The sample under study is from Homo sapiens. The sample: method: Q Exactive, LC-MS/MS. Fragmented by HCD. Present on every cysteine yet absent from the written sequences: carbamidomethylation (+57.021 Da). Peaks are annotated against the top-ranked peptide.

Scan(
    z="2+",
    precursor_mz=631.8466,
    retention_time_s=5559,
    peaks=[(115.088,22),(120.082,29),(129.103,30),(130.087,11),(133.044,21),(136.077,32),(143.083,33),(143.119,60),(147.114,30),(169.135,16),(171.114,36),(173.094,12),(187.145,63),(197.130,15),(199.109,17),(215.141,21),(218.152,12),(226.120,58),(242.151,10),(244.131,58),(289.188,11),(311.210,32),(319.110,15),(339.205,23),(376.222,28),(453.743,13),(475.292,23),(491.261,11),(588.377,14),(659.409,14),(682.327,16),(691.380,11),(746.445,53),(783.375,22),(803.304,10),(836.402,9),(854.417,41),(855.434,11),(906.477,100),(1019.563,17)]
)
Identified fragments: {"a2": 115.088, "y1-H2O": 129.103, "y1-NH3": 130.087, "C(cam) immonium": 133.044, "b2": 143.083, "y1": 147.114, "internal AT": 173.094, "internal TI-CO": 187.145, "internal TI-H2O": 197.130, "internal TI": 215.141, "y2": 218.152, "b3-H2O": 226.120, "b3": 244.131, "y3": 289.188, "internal CSA": 319.110, "b4-H2O": 339.205, "y4": 376.222, "y9²⁺": 453.743, "y5": 475.292, "y6": 588.377, "y7": 659.409, "y8": 746.445, "y9": 906.477, "y10": 1019.563}
Assignment: AATICSAIVSAAK [secure]
Mods: only the fixed ones | Formula: C53H95N15O18S | Monoisotopic mass: 1261.6700 Da | Mass error: +6.8 ppm | Explained intensity: 66% | Bonds covered: 11 of 12 | Source protein: Cytosol aminopeptidase (LAP3, P28838) | Measured neutral mass: 1261.679 Da | Residues the ladder does not order: none